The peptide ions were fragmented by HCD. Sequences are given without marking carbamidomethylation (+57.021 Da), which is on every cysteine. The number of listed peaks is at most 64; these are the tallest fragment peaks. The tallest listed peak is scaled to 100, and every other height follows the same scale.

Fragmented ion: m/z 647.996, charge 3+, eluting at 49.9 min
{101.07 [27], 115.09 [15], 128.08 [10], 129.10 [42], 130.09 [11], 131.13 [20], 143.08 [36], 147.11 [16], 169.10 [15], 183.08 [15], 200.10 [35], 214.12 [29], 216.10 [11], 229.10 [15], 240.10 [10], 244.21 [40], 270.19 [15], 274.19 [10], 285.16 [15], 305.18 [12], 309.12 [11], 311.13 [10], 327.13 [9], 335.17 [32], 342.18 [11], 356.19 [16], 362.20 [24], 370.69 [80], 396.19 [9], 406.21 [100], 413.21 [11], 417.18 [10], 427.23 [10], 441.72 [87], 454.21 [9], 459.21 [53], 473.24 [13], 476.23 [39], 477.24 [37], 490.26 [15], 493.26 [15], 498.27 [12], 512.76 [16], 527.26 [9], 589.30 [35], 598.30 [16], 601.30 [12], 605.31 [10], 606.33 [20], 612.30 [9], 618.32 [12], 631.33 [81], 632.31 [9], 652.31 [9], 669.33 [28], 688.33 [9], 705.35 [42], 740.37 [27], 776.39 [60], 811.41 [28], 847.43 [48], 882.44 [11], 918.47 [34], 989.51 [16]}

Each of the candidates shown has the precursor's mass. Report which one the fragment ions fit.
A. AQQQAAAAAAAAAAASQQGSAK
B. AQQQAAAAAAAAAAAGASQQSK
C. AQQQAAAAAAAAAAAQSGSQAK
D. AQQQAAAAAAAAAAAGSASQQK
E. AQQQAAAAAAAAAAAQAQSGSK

Candidate A. Per candidate, the matched b and y ions number 17 for A, 15 for B, 14 for C, 14 for D and 13 for E.

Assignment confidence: confident
Annotation:
* 101.07 = imm Q
* 129.10 = y1-H2O+
* 130.09 = y1-NH3+
* 147.11 = y1+
* 183.08 = b2-NH3+
* 200.10 = b2+
* 214.12 = int. AAA
* 216.10 = int. GSA
* 285.16 = int. AAAA
* 305.18 = y3+
* 311.13 = b3-NH3+
* 342.18 = int. QAAA
* 362.20 = y4+
* 473.24 = y5-NH3+
* 490.26 = y5+
* 527.26 = b5+
* 598.30 = b6+
* 601.30 = y6-NH3+
* 618.32 = y6+
* 652.31 = b7-NH3+
* 669.33 = b7+
* 688.33 = y7-NH3+
* 705.35 = y7+
* 740.37 = b8+
* 776.39 = y8+
* 811.41 = b9+
* 847.43 = y9+
* 882.44 = b10+
* 918.47 = y10+
* 989.51 = y11+